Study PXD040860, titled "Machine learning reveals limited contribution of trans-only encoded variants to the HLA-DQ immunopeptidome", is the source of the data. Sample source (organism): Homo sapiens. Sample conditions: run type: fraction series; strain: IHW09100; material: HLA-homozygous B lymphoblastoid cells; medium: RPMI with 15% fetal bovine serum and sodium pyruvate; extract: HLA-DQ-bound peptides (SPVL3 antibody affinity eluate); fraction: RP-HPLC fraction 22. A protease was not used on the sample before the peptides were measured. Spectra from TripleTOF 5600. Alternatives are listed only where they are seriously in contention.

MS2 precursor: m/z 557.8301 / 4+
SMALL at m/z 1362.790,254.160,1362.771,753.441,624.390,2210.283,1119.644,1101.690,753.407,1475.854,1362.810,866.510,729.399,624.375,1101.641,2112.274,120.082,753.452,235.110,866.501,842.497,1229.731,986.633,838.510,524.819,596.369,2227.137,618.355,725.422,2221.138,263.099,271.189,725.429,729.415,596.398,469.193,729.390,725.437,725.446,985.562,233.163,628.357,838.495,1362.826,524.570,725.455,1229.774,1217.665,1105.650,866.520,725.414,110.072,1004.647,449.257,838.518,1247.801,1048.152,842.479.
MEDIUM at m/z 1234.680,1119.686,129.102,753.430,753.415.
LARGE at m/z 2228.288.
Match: PRKIEEIKDFLLTARRKD
ID confidence: 90%
Modified residues: none; Chemical formula: C99H170N30O28; Calculated mass: 2227.2801 Da; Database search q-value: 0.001; Stretches of unproven order: P1-R2, K3-E5, F10-K17
Peak identities:
- imm(F), 120.08
- b2+, 254.16
- b5+, 624.39
- y5-NH3+, 628.36
- a6+, 725.43
- y6-NH3+, 729.40
- y12-H2O++, 729.42
- b6+, 753.43
- a7+, 838.52
- y7-NH3+, 842.48
- b7+, 866.51
- b17++, 1048.15
- y9-H2O+, 1101.64
- y9+, 1119.64
- y10-NH3+, 1217.67
- y10+, 1234.68
- y11+, 1362.79
- y12+, 1475.85
- precursor+, 2228.29